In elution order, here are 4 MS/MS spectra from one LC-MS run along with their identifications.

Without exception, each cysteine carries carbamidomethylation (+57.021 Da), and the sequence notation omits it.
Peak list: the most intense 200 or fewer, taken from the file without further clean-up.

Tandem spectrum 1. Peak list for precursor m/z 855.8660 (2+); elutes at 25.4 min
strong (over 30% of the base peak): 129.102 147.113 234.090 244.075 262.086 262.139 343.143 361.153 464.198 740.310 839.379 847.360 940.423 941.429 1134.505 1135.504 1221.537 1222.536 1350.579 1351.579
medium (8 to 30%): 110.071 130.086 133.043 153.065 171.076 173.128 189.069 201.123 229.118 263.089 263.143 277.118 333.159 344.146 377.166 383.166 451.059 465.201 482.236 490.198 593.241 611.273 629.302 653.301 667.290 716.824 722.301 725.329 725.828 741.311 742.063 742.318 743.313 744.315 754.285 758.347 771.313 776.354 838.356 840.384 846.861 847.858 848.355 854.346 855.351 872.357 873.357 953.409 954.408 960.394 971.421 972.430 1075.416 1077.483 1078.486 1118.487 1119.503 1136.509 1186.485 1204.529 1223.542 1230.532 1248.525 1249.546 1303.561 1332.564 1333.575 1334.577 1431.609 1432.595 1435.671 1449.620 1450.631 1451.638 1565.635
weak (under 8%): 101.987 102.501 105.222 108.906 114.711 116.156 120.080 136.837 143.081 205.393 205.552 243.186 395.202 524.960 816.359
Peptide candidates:
1. CTVESGHTVFESDDK, 0.99
Theoretical neutral mass: 1709.7203 Da
Backbone bonds with an ion: 13 of 14
Peak annotations: y1 147.113, y2 262.139, y3 377.166, y4 464.198, y5 593.241, y6 740.310, y7 839.379, y8 940.423, y9 1077.483, y10 1134.505, y11 1221.537, y11++ 611.273, y12 1350.579, y13++ 725.329, b2 262.086, b3 361.153, b4 490.198, b7 771.313, b8 872.357, b9 971.421, b10 1118.487, y1-H2O 129.102, y1-NH3 130.086, y6-H2O 722.301, y12-H2O 1332.564, b2-H2O 244.075, b3-H2O 343.143, b9-H2O 953.409, a1 133.043, a2 234.090, a3 333.159, a7 743.313, precursor-H2O++ 846.861, precursor-NH3++ 847.360, int(TV-CO) 173.128, int(TV) 201.123, int(VE) 229.118, int(FE) 277.118, int(SGHT) 383.166, int(GHTV) 395.202, immonium H 110.071, immonium F 120.080, b2 isotope 263.089, y2 isotope 263.143, b3-H2O isotope 344.146, y4 isotope 465.201, y13++ isotope 725.828, y6 isotope 741.311, y6 2nd isotope 742.318, a7 isotope 744.315, y7 isotope 840.384, precursor-NH3++ isotope 847.858, precursor-NH3++ 2nd isotope 848.355, y8 isotope 941.429, b9-H2O isotope 954.408, b9 isotope 972.430, y9 isotope 1078.486, y10 isotope 1135.504, y10 2nd isotope 1136.509, y11 isotope 1222.536, y11 2nd isotope 1223.542, y12-H2O isotope 1333.575, y12-H2O 2nd isotope 1334.577, y12 isotope 1351.579

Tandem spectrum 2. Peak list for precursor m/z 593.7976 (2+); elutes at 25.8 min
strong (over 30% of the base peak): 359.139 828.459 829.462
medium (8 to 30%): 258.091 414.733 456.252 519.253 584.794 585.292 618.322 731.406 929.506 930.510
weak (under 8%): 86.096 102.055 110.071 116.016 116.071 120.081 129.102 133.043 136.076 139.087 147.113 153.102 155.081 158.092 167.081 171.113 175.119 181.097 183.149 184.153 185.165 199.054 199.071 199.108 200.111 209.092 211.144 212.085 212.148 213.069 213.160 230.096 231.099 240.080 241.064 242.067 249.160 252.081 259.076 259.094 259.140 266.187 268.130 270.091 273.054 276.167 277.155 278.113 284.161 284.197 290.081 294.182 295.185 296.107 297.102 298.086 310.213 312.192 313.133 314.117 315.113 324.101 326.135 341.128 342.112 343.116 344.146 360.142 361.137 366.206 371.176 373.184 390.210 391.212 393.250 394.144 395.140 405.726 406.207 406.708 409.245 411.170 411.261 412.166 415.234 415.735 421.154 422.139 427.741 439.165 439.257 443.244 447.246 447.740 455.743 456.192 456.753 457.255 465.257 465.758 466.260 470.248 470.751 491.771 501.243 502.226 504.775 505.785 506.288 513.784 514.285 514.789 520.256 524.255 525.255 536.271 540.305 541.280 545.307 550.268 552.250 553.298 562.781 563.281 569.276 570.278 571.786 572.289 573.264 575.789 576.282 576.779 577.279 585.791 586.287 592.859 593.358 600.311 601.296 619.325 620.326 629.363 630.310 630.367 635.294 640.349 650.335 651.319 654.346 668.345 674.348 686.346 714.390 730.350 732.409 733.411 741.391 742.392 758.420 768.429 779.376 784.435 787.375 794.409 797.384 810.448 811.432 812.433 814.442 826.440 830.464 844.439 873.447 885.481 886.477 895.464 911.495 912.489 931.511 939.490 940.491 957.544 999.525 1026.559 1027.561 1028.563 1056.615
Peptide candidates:
1. CPTPIVENTR, 0.99
Theoretical neutral mass: 1185.5812 Da
Backbone bonds with an ion: 9 of 9
Peak annotations: y1 175.119, y2 276.167, y3 390.210, y4 519.253, y5 618.322, y6 731.406, y6++ 366.206, y7 828.459, y7++ 414.733, y8 929.506, y8++ 465.257, y9 1026.559, y9++ 513.784, b2 258.091, b3 359.139, b4 456.192, b5 569.276, b6 668.345, b7 797.384, y1-NH3 158.092, y2-NH3 259.140, y3-NH3 373.184, y4-H2O 501.243, y4-NH3 502.226, y5-H2O 600.311, y5-NH3 601.296, y7-H2O 810.448, y7-NH3 811.432, y7-H2O++ 405.726, y8-H2O 911.495, y8-H2O++ 456.252, y9-H2O++ 504.775, b2-H2O 240.080, b3-H2O 341.128, b6-H2O 650.335, b7-H2O 779.376, a1 133.043, a2 230.096, a5 541.280, a6 640.349, precursor-H2O++ 584.794, int(PT-CO) 171.113, int(PT-H2O) 181.097, int(PI-CO) 183.149, int(IV-CO) 185.165, int(PT) 199.108, int(PI) 211.144, int(IV) 213.160, int(TPI-H2O) 294.182, int(PIV) 310.213, int(TPI) 312.192, int(PTPI) 409.245, int(TPIV) 411.261, int(PIVE) 439.257, int(PIVEN) 553.298, int(PIVENT) 654.346, immonium L/I 86.096, immonium E 102.055, int(PI-CO) isotope 184.153, int(PT) isotope 200.111, int(PI) isotope 212.148, a2 isotope 231.099, b2 isotope 259.094, int(TPI-H2O) isotope 295.185, b3 isotope 360.142, y3 isotope 391.212, y7++ isotope 415.234, y7++ 2nd isotope 415.735, y8-H2O++ isotope 456.753, y8-H2O++ 2nd isotope 457.255, y8++ isotope 465.758, y8++ 2nd isotope 466.260, y9++ isotope 514.285, y9++ 2nd isotope 514.789, y4 isotope 520.256, b5 isotope 570.278, precursor-H2O++ isotope 585.292, precursor-H2O++ 2nd isotope 585.791, precursor-H2O++ 3rd isotope 586.287, y5 isotope 619.325, y5 2nd isotope 620.326, y6 isotope 732.409, y6 2nd isotope 733.411, y7-NH3 isotope 812.433, y7 isotope 829.462, y7 2nd isotope 830.464, y8 isotope 930.510, y8 2nd isotope 931.511, y9 isotope 1027.561, y9 2nd isotope 1028.563

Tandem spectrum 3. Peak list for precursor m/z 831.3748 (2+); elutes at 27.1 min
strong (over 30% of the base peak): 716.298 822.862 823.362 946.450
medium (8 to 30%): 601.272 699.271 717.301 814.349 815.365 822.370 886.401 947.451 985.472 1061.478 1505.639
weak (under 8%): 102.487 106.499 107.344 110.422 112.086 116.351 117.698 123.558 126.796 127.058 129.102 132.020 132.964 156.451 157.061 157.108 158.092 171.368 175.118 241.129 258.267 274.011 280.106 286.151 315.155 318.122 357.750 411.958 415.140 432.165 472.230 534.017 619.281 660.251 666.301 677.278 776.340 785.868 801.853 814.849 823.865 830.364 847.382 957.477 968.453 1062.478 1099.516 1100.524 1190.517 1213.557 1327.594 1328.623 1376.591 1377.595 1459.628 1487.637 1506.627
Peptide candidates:
1. REWEDVAVNNNCR, 0.99
Theoretical neutral mass: 1660.7376 Da
Backbone bonds with an ion: 12 of 12
Peak annotations: y1 175.118, y5 677.278, y6 776.340, y7 847.382, y8 946.450, y9 1061.478, y10 1190.517, y11 1376.591, y12 1505.639, b2 286.151, b3 472.230, b4 601.272, b5 716.298, b6 815.365, b7 886.401, b8 985.472, b9 1099.516, b10 1213.557, b11 1327.594, b12 1487.637, y1-H2O 157.108, y1-NH3 158.092, y2-NH3 318.122, y3-NH3 432.165, y5-NH3 660.251, b5-NH3 699.271, b8-NH3 968.453, a8 957.477, a12 1459.628, precursor-H2O++ 822.370, precursor-NH3++ 822.862, immonium R-NH3 112.086, b5 isotope 717.301, precursor-NH3++ isotope 823.362, precursor-NH3++ 2nd isotope 823.865, y8 isotope 947.451, y9 isotope 1062.478, b9 isotope 1100.524, y11 isotope 1377.595

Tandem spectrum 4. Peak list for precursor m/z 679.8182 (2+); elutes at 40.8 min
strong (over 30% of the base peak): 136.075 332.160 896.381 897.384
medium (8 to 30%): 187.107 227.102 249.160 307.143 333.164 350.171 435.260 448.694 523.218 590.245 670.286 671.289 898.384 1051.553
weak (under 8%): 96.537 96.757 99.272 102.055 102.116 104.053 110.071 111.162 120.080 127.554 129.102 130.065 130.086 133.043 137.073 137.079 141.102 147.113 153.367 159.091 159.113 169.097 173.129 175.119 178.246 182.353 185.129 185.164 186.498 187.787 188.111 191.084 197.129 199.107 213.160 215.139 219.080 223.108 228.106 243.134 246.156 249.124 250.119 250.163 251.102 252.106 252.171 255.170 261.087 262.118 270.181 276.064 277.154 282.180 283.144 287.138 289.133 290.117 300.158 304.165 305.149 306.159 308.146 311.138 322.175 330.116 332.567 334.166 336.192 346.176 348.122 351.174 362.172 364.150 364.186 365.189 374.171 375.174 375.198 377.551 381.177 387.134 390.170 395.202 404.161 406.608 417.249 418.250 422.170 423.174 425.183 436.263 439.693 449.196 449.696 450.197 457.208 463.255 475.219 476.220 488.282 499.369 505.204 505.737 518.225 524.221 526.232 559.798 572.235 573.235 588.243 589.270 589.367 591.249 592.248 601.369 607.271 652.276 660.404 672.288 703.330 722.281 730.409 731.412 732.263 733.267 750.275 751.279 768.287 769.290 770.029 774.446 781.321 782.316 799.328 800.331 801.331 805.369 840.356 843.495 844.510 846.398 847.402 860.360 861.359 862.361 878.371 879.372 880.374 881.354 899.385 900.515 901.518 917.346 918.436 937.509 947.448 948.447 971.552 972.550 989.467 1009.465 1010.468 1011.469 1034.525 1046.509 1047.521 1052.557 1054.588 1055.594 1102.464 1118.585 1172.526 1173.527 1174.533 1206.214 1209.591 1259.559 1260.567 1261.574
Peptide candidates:
1. VSYIPEFTDCK, 0.99
Theoretical neutral mass: 1357.6224 Da
Backbone bonds with an ion: 10 of 10
Peak annotations: y1 147.113, y2 307.143, y3 422.170, y4 523.218, y5 670.286, y6 799.328, y7 896.381, y7++ 448.694, y8 1009.465, y9 1172.526, y10 1259.559, b2 187.107, b3 350.171, b4 463.255, y1-H2O 129.102, y1-NH3 130.086, y2-H2O 289.133, y2-NH3 290.117, y3-H2O 404.161, y4-H2O 505.204, y5-H2O 652.276, y6-H2O 781.321, y7-H2O 878.371, y7-H2O++ 439.693, b2-H2O 169.097, b3-H2O 332.160, a2 159.113, a3 322.175, a4 435.260, int(PE-CO) 199.107, int(SY-CO) 223.108, int(PE) 227.102, int(FT) 249.124, int(YI-CO) 249.160, int(SY) 251.102, int(DC) 276.064, int(YI) 277.154, int(SYI-H2O) 346.176, int(FTD) 364.150, int(SYI) 364.186, int(PEF) 374.171, int(PEFT) 475.219, int(PEFTD) 590.245, int(PEFTDC) 750.275, immonium E 102.055, immonium F 120.080, immonium C(cam) 133.043, immonium Y 136.075, immonium Y isotope 137.079, b2 isotope 188.111, int(PE) isotope 228.106, int(YI-CO) isotope 250.163, int(SY) isotope 252.106, y2 isotope 308.146, b3-H2O isotope 333.164, b3-H2O 2nd isotope 334.166, b3 isotope 351.174, int(SYI) isotope 365.189, int(PEF) isotope 375.174, y3 isotope 423.174, a4 isotope 436.263, y7++ isotope 449.196, y7++ 2nd isotope 449.696, y7++ 3rd isotope 450.197, int(PEFT) isotope 476.220, y4 isotope 524.221, int(PEFTD) isotope 591.249, int(PEFTD) 2nd isotope 592.248, y5 isotope 671.289, y5 2nd isotope 672.288, int(PEFTDC) isotope 751.279, y6 isotope 800.331, y6 2nd isotope 801.331, y7-H2O isotope 879.372, y7-H2O 2nd isotope 880.374, y7 isotope 897.384, y7 2nd isotope 898.384, y7 3rd isotope 899.385, y8 isotope 1010.468, y8 2nd isotope 1011.469, y9 isotope 1173.527, y9 2nd isotope 1174.533, y10 isotope 1260.567, y10 2nd isotope 1261.574

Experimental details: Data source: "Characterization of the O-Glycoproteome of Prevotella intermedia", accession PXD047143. The sample derives from Prevotella intermedia ATCC 25611 = DSM 20706. Recorded for this sample: strain: ATCC 25611. Digestion was done with trypsin. For these measurements the instrument was Orbitrap Fusion Lumos.